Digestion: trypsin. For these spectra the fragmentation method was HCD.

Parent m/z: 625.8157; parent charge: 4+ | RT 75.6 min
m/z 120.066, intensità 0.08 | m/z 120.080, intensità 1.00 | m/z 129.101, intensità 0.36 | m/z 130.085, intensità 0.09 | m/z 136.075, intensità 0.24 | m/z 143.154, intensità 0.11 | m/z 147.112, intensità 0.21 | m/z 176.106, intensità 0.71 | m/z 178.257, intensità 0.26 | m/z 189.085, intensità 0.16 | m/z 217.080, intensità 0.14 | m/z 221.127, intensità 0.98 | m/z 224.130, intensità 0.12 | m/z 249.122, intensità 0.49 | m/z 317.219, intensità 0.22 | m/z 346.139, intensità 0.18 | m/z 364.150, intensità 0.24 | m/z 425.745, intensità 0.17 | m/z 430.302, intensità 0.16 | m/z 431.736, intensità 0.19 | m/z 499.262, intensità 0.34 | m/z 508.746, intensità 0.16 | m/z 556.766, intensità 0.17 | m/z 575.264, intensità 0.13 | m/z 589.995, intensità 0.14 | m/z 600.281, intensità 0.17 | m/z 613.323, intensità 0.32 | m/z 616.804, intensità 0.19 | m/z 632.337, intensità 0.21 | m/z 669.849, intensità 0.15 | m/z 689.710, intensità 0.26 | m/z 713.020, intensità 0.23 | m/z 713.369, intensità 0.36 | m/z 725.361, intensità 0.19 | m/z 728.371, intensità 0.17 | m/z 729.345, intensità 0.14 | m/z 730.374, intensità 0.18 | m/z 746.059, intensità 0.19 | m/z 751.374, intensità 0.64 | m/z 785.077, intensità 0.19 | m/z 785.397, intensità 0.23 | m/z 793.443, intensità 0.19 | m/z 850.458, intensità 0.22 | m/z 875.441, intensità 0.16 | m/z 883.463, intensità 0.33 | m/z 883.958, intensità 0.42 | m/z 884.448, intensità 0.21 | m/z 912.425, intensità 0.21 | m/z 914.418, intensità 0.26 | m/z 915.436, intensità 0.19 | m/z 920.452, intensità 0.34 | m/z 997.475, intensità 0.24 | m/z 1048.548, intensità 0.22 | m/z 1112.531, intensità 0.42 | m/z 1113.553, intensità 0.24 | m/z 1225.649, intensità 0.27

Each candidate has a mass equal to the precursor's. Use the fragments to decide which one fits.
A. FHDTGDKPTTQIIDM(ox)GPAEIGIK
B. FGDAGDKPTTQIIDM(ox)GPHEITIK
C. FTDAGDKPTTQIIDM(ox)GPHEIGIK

It is C, FTDAGDKPTTQIIDM(ox)GPHEIGIK. b and y ions matched: 5 for A, 2 for B and 16 for C.

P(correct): 0.99
Interpreted peaks: F immonium = 120.080; y(1)-18 = 129.101; y(1)-17 = 130.085; y(1) = 147.112; internal TD-28 = 189.085; internal TD = 217.080; a(2) = 221.127; b(2) = 249.122; y(3) = 317.219; b(3)-18 = 346.139; b(3) = 364.150; y(8)(2+) = 425.745; y(4) = 430.302; y(9)(2+) = 499.262; b(10)-18(2+) = 508.746; y(10)(2+) = 556.766; y(11)(2+) = 613.323; y(12)(2+) = 669.849; y(13)-17(2+) = 725.361; y(21)(3+) = 751.374; b(22)(3+) = 785.397; y(7) = 793.443; y(16)(2+) = 883.463; y(16)(2+) isotope = 883.958; b(9)-18 = 915.436; y(10)-64 = 1048.548; y(10) = 1112.531; y(11) = 1225.649